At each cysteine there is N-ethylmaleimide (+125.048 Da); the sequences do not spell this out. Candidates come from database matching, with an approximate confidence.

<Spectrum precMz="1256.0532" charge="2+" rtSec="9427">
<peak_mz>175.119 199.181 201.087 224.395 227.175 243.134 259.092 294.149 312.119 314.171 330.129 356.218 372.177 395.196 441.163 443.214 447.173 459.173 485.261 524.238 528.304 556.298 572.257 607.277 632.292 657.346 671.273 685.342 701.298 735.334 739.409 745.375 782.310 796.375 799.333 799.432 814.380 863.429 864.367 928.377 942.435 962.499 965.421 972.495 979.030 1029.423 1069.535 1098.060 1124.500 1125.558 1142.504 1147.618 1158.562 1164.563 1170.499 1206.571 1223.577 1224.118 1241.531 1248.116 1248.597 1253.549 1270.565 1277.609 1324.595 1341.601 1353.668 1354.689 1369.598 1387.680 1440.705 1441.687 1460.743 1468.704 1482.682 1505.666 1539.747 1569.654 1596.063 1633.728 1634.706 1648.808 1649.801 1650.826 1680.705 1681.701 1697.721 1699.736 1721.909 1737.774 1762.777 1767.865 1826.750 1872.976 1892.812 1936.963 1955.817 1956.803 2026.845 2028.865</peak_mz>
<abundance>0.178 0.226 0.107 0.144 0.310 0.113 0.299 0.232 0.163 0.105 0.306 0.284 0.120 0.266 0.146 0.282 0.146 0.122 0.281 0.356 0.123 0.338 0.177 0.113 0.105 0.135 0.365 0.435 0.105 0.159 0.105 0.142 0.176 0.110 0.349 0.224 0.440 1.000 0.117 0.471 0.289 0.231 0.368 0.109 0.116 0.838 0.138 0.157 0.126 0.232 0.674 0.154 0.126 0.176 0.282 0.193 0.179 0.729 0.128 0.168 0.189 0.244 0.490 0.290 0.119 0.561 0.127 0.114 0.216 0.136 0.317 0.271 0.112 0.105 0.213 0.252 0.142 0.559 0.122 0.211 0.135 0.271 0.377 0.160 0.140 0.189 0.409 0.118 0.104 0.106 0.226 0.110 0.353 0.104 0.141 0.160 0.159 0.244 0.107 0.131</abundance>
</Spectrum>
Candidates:
#1 LLEEAEEQCAQLTEQM[Oxidation]ETM[Oxidation]K 0.99
Chemical formula: C102H167N25O42S3 | Precursor error: +2.2 ppm | Observed mass: 2510.092 Da | Stretches of unproven order: M19-K20
Annotation: y2 = 294.149, y3 = 395.196, y4 = 524.238, y5 = 671.273, y6 = 799.333, y7 = 928.377, y8 = 1029.423, y9 = 1142.504, y10 = 1270.565, y11 = 1341.601, y12 = 1569.654, y13 = 1697.721, y14 = 1826.750, y15 = 1955.817, y16 = 2026.845, b2 = 227.175, b3 = 356.218, b4 = 485.261, b5 = 556.298, b6 = 685.342, b7 = 814.380, b8 = 942.435, b9 = 1170.499, b10 = 1241.531, b11 = 1369.598, b12 = 1482.682, y5-CH4SO = 607.277, y6-CH4SO = 735.334, y6-NH3 = 782.310, y8-CH4SO = 965.421, y9-H2O = 1124.500, y10-CH4SO = 1206.571, y10-NH3 = 1253.549, y11-CH4SO = 1277.609, y12-CH4SO = 1505.666, y13-CH4SO = 1633.728, y13-NH3 = 1680.705, b7-H2O = 796.375, a2 = 199.181, a5 = 528.304, a6 = 657.346, int EA = 201.087, int LE = 243.134, int EE = 259.092, int EEA-H2O = 312.119, int EEA = 330.129, int LEE = 372.177, int LEEA = 443.214, int EEAE = 459.173, y13-NH3 M+1 = 1681.701

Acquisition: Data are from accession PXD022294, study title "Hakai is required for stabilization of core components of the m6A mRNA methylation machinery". organism=Drosophila melanogaster. Recorded for this sample: strain: S2R+; material: cells; genotype: control knockdown (lacZ dsRNA). The peptides come from proteins digested with trypsin. MS2 spectra: HCD, acquired on Q Exactive Plus.